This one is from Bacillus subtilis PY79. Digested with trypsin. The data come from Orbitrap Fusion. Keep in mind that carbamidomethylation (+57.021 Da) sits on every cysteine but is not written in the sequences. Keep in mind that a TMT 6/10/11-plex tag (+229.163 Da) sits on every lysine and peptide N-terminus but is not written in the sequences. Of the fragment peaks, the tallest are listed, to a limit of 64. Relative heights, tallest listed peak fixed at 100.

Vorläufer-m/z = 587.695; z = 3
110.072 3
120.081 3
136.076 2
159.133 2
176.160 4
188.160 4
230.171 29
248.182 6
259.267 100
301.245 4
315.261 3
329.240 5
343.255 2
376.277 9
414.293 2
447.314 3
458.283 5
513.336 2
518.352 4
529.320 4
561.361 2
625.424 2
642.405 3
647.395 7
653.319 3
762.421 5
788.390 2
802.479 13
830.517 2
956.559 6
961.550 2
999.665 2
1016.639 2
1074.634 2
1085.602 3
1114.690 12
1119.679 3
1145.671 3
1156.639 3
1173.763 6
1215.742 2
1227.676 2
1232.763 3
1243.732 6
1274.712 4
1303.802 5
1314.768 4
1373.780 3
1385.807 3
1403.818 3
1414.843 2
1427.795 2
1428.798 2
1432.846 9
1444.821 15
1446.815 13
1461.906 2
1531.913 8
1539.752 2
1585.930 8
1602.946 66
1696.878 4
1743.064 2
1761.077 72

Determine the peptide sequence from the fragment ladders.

The precursor sits at m/z 587.695 with charge 3+, so the neutral mass is 1760.063 Da.

Stepping through the y ions from the C-terminus, beginning from water plus a proton (19.018):
y1 376.277: +357.259 = K(+229.16)
y2 447.314: +71.037 = A
y3 518.352: +71.038 = A
y4 647.395: +129.043 = E
y5 762.421: +115.026 = D
y6 1119.679: +357.258 = K(+229.16)
y7 1232.763: +113.084 = L/I
y8 1303.802: +71.039 = A
y9 1432.846: +129.044 = E
How far from the last y ion to MH+? 328.22 = V with the terminal +229.16

b ladder from the N-terminus, baseline proton = 1.007:
b1 329.240: +328.233 = V with the terminal +229.16
b2 458.283: +129.043 = E
b3 529.320: +71.037 = A
b4 642.405: +113.085 = L/I
b5 999.665: +357.260 = K(+229.16)
b6 1114.690: +115.025 = D
b7 1243.732: +129.042 = E
b8 1314.768: +71.036 = A
b9 1385.807: +71.039 = A
Subtracting water and the last b ion from MH+: 357.25 = K(+229.16)

Matched peptide: VEALKDEAAK. Calculated mass: 1760.065 Da. The ladders do not distinguish L from I.

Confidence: very strong, 99%
What each peak is: whole tag 230.171, a1 301.245, b1 329.240, y1 376.277, y2 447.314, b2 458.283, y3 518.352, b3 529.320, b4 642.405, y4 647.395, y5 762.421, b5 999.665, b6 1114.690, y6 1119.679, y7-NH3 1215.742, y7 1232.763, b7 1243.732, y8 1303.802, b8 1314.768, b9 1385.807, y9-H2O 1414.843, y9 1432.846, prec 1761.077